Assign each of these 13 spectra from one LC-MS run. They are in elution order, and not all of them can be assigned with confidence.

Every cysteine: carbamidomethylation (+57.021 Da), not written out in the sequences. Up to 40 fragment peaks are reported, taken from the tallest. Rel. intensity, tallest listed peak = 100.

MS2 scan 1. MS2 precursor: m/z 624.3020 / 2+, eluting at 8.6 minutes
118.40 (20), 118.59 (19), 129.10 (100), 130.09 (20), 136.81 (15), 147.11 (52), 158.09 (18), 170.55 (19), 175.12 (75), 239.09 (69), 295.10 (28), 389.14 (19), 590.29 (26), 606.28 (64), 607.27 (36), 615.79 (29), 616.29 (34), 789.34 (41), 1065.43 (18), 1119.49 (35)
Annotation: nothing assigned
Sequence: no confident match

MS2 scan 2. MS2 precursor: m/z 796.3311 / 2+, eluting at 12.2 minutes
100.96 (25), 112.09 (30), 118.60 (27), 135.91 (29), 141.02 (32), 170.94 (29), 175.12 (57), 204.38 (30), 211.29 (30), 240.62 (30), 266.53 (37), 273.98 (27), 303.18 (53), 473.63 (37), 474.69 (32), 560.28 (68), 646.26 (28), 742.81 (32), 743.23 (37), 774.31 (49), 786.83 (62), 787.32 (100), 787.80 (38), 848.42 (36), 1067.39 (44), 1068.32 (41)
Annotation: nothing assigned
Sequence: none found

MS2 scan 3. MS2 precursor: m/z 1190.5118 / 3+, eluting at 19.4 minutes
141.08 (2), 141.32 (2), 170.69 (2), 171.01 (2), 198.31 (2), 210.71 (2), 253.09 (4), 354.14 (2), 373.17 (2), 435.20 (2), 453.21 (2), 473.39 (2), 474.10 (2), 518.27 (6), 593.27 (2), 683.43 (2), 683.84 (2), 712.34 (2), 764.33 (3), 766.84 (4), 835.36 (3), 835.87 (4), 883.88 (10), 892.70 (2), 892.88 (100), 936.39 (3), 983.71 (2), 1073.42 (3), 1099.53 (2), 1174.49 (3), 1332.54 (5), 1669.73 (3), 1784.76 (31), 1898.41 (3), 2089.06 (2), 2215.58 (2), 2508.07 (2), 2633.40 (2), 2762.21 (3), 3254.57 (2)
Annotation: nothing assigned
Sequence: unassigned

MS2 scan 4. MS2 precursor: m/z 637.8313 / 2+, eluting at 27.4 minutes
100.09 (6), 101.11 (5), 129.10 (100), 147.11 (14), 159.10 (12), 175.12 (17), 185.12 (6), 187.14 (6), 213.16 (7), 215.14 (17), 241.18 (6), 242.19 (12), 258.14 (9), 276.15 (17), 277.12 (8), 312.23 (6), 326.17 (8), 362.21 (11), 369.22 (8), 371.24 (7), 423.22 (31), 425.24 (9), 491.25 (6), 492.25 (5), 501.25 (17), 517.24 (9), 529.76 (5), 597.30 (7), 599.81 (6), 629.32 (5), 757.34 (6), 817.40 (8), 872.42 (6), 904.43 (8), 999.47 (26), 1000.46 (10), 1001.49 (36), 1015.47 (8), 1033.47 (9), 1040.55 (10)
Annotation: nothing assigned
Sequence: no peptide assigned

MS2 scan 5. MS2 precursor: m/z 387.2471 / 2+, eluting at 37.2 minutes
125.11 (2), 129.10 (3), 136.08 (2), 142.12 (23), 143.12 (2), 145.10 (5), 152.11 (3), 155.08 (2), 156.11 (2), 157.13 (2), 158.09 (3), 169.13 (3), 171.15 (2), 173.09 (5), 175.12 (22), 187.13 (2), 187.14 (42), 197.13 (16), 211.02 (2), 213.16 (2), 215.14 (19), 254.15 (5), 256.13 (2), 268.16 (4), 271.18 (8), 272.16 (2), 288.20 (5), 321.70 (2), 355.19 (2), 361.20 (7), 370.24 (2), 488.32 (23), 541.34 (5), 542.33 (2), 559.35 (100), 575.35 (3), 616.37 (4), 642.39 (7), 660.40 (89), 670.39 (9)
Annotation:
y_1: 175.12
y_2: 288.20
y_4: 488.32
y_5: 559.35
y_6: 660.40
b_2: 215.14
y_1-NH3: 158.09
y_2-NH3: 271.18
y_3-NH3: 370.24
y_5-H2O: 541.34
y_5-NH3: 542.33
y_6-H2O: 642.39
y_6-H2O++: 321.70
b_2-H2O: 197.13
b_3-H2O: 268.16
a_2: 187.14
int(TA-CO): 145.10
int(TA-H2O): 155.08
int(TA): 173.09
int(VL): 213.16
int(ATV-H2O): 254.15
int(ATV): 272.16
Sequence: ITATVLR (90%)
PTMs: none
Formula: C34H64N10O10
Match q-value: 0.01
Order taken from the database: T4-V5

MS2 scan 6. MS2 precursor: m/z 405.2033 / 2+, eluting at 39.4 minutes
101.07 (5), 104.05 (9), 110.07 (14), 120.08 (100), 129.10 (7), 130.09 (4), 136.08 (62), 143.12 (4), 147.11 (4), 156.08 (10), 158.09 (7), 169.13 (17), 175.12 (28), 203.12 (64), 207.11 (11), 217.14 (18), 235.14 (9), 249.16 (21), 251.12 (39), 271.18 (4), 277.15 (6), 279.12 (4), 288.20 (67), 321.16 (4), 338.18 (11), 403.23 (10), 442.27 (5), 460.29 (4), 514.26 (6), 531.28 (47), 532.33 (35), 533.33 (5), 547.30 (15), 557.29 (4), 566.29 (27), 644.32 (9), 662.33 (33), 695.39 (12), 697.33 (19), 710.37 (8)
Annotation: nothing assigned
Sequence: no peptide assigned

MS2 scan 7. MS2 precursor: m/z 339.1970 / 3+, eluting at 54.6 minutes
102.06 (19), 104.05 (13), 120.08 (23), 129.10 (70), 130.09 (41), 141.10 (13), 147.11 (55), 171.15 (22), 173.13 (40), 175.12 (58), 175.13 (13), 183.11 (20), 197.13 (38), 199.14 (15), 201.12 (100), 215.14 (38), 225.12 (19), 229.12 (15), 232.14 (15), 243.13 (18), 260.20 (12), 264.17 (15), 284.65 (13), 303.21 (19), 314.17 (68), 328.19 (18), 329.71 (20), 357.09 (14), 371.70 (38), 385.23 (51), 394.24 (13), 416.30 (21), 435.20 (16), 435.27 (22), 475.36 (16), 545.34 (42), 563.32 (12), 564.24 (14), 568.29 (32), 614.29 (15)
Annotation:
y_1: 175.12
y_2: 303.21
y_3: 416.30
y_4: 545.34
y_5++: 329.71
y_6++: 394.24
b_2: 229.12
y_4-H2O++: 264.17
y_6-H2O++: 385.23
a_2: 201.12
E immonium: 102.06
Sequence: DLELELKR (95%)
PTMs: none
Formula: C44H78N12O15
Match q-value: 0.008
Order taken from the database: D1-L2

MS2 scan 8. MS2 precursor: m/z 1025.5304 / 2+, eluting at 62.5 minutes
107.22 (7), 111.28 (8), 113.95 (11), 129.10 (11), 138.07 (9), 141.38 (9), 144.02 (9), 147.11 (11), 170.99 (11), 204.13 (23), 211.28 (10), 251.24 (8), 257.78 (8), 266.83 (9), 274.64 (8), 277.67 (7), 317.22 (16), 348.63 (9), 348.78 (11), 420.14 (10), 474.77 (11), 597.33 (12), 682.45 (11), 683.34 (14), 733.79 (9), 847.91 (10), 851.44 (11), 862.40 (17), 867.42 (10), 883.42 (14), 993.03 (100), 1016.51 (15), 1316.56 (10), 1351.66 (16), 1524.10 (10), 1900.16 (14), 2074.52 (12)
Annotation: nothing assigned
Sequence: unidentified

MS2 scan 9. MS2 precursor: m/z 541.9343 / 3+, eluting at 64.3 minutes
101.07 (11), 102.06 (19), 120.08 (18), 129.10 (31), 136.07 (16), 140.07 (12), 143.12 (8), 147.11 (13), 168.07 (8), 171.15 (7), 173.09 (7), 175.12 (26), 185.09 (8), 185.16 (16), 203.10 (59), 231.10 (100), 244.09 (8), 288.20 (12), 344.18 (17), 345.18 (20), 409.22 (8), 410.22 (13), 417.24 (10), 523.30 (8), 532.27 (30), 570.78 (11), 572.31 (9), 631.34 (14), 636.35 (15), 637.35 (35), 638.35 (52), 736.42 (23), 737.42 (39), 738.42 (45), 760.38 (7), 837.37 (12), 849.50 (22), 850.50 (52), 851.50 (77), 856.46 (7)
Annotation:
y_1: 175.12
y_2: 288.20
y_3: 417.24
y_4: 532.27
y_5: 631.34
y_6: 760.38
E immonium: 102.06
Y immonium: 136.07
Sequence: TKYDELNEVDELR (90%)
PTMs: none
Formula: C69H110N18O27
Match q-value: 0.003
Order taken from the database: T1-N7

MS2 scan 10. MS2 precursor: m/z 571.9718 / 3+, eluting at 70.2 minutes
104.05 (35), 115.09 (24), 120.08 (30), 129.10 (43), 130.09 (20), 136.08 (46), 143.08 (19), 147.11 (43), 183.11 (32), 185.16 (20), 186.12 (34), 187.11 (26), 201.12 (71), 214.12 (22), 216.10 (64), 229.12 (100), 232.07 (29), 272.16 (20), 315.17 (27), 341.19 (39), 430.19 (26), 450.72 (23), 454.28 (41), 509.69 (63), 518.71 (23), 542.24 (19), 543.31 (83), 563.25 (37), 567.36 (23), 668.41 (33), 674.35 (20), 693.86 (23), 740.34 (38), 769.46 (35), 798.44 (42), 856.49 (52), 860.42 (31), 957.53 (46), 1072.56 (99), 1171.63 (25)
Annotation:
y_10: 1072.56
y_14++: 693.86
b_2: 229.12
a_2: 201.12
Sequence: LDVLGGSVDAGEIAELR (30%)

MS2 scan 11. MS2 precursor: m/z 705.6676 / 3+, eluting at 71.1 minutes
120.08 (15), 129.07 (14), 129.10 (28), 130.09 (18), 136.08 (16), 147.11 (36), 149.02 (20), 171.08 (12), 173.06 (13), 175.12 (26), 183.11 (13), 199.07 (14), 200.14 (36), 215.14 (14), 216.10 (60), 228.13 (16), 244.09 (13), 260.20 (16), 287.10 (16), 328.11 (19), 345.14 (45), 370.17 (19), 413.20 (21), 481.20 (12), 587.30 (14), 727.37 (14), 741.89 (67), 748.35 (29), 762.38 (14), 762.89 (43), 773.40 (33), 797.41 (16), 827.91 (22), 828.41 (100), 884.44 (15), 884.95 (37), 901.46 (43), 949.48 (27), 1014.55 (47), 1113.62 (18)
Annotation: nothing assigned
Sequence: no peptide assigned

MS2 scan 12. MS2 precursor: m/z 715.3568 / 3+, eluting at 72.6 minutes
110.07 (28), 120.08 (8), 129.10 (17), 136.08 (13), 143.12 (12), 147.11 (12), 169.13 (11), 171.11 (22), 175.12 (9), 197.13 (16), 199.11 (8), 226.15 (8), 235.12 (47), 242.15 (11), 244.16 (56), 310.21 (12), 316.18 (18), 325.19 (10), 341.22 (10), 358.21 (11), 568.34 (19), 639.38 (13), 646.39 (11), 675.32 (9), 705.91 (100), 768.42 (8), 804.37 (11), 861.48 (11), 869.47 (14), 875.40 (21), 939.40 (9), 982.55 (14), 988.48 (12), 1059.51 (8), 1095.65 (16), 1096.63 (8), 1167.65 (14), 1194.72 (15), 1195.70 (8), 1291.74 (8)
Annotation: nothing assigned
Sequence: no confident match

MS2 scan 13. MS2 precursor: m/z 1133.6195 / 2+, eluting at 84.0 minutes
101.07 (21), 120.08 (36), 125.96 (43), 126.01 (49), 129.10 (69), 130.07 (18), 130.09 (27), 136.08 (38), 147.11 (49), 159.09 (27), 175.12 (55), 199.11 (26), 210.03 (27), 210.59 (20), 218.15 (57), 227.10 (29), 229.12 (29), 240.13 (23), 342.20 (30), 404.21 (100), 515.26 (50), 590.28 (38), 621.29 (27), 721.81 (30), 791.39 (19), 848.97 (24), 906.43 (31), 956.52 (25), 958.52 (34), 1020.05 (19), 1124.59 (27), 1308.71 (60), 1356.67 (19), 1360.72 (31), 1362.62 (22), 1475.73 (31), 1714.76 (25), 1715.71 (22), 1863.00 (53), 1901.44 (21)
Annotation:
y_1: 147.11
y_2: 218.15
y_4: 404.21
y_6: 590.28
y_10: 958.52
y_17++: 848.97
b_2: 229.12
b_3: 342.20
b_12: 1308.71
b_18: 1863.00
y_1-H2O: 129.10
y_1-NH3: 130.09
Sequence: VELVESAVRPLDLGVVADGEAK (90%)
PTMs: none
Formula: C99H168N26O34
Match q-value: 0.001
Order taken from the database: V1-E2, V4-E5, S6-D12, L13-V16, A17-D18, G19-E20

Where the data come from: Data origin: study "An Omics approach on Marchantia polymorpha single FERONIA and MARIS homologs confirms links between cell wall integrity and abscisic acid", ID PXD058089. Source species: Marchantia polymorpha. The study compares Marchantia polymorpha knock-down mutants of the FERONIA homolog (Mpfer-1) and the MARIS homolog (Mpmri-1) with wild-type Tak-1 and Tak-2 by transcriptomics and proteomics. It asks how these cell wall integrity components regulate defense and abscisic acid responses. Protein cleavage by trypsin. MS instrument: Q Exactive Plus | fragmentation: HCD.